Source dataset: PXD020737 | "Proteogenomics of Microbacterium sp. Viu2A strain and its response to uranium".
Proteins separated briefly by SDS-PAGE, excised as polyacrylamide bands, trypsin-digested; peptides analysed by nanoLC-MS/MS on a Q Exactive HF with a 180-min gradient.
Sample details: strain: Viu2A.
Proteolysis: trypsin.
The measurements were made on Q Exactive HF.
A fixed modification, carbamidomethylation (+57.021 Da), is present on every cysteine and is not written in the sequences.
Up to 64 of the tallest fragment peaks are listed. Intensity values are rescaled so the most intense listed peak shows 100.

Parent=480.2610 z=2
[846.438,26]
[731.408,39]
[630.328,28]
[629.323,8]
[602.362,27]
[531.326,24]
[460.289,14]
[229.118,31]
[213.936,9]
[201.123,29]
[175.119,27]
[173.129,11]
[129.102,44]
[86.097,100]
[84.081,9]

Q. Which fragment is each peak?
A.
175.119,y1
460.289,y4
531.326,y5
602.362,y6
731.408,y7
846.438,y8
229.118,b2
201.123,a2
86.097,imm L/I

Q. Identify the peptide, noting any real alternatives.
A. IDEAALATR, 99%

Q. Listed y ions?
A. y1, y4, y5, y6, y7 and y8.

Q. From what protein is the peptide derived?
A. 3-deoxy-7-phosphoheptulonate synthase class II (NMQ05_07105, A0ACD4B9R7, Microbacterium maritypicum), residues 410 to 418 (other genes whose proteins hold it: 1).

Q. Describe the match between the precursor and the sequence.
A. The calculated m/z comes out at 480.2615, for an error of -1.0 ppm.

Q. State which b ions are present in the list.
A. b2.